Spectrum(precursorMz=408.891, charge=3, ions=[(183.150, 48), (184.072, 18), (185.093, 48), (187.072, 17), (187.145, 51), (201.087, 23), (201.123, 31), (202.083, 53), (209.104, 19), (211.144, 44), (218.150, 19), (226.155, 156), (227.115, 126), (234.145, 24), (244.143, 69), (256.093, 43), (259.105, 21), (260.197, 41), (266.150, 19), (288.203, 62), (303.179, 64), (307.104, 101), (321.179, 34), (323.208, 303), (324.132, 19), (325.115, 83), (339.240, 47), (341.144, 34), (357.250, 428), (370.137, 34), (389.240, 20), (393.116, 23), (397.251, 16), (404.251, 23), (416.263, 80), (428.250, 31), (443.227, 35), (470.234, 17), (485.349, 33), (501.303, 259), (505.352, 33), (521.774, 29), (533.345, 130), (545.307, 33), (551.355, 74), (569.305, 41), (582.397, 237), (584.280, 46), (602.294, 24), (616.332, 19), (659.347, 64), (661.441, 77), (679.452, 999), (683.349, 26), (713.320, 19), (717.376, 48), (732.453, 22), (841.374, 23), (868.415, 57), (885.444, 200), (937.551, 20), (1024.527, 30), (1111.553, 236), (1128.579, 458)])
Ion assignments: 259.105 -> internal-GSN, 260.197 -> y2, 323.208 -> internal-PPK, 339.240 -> y3-H2O, 357.250 -> y3, 397.251 -> y7++, 485.349 -> y4, 533.345 -> internal-PPKPL, 582.397 -> y5, 679.452 -> y6, 868.415 -> b9, 937.551 -> y9
Sequences that fit:
#1 SAEGSNPPKPLK [secure, 99%]
Mods: none
Calculated monoisotopic mass: 1223.6510 Da
Share of listed intensity explained: 42%
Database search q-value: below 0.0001
Source protein: Retinoblastoma-associated protein (RB1, P06400)
Protein positions: 862-873
Protein's organism: Homo sapiens
Precursor neutral mass: 1223.651 Da

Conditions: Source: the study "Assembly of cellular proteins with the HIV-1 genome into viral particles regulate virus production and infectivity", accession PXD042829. Species sampled: Homo sapiens. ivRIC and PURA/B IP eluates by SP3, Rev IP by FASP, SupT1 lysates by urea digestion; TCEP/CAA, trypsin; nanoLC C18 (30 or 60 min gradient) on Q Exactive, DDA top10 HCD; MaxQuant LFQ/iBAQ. Experimental condition: strain: SupT1; material: whole-cell lysate; dataset: whole-cell proteome. The proteins had been digested by trypsin. Acquired on Q Exactive. Fragments with a clear isotope pattern were recalculated as singly charged ions.